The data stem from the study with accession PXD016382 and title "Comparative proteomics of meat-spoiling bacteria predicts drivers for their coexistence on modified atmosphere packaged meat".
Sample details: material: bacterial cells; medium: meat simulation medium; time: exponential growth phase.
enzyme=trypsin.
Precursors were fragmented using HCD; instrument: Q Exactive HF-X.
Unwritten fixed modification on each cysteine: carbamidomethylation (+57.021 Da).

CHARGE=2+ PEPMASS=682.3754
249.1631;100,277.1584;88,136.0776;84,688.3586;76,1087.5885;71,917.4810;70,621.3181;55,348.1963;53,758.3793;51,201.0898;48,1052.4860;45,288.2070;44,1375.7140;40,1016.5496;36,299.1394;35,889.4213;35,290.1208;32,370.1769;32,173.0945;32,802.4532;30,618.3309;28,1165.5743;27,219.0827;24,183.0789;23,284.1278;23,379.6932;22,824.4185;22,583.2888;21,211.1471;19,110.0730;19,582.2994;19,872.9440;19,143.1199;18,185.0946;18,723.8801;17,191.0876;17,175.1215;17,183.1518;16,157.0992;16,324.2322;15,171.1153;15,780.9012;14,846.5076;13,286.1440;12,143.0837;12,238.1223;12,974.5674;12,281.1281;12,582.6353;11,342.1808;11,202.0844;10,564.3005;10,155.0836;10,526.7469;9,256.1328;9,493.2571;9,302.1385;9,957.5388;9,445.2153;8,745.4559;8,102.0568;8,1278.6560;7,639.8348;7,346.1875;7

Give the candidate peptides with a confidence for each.
* YLAVDLASQDIR - 0.99

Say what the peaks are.
m/z 136.0776: imm. Y
m/z 175.1215: y1
m/z 249.1631: a2
m/z 277.1584: b2
m/z 286.1440: int. AVD
m/z 288.2070: y2
m/z 348.1963: b3
m/z 618.3309: y5
m/z 802.4532: y7
m/z 917.4810: y8
m/z 1016.5496: y9
m/z 1087.5885: y10
Likely co-fragmented peptide: EATPSNAPILYMHGAFGNR [z=3] - b2 201.0898, b3 302.1385, y3 346.1875, y4 493.2571, y5 564.3005, y6 621.3181, y7 758.3793, y8 889.4213, y9 1052.4860, y10 1165.5743, y11 1278.6560, y12 1375.7140